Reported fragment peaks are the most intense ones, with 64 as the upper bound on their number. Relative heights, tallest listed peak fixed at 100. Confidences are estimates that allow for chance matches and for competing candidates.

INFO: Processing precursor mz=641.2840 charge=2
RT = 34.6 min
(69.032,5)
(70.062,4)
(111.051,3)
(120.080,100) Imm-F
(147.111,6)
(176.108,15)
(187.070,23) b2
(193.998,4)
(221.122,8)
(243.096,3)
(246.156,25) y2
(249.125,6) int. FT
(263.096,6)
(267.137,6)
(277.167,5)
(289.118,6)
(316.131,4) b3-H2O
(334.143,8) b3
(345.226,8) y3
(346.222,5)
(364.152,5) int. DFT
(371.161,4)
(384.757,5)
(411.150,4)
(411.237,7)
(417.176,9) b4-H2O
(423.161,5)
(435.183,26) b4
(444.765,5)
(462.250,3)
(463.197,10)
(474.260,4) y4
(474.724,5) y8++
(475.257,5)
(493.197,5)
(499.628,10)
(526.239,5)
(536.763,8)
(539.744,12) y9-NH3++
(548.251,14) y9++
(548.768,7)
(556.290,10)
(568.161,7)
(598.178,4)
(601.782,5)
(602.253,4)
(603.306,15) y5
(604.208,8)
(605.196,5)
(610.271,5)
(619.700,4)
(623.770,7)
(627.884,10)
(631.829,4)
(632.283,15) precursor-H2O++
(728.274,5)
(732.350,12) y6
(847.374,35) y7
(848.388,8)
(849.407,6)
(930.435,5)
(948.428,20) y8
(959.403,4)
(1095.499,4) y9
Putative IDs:
1. ADFTDEEEVAR 0.99
Mods: none
Formula: C53H80N14O23
Share of listed intensity explained: 57%
Backbone bonds with an ion: 8 of 10
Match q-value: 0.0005
Species: Haloferax mediterranei
Precursor neutral mass: 1280.553 Da
Order not shown by the fragments: A1-D2, A10-R11

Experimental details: The sample is from Haloferax mediterranei ATCC 33500. The sample: strain: R-4 (ATCC 33500); material: membrane fraction (detergent micelles); genotype: wild type; treatment: anaerobic with 50 mM nitrate (denitrifying); time: 6 days anaerobic incubation; medium: 20% salt water with 0.5% yeast extract; extract: Triton X-100 solubilised membrane proteins; method: reversed-phase peptide LC, positive ESI QTOF, Auto MS/MS. The peptides come from proteins digested with trypsin. The experiment used CID for fragmentation.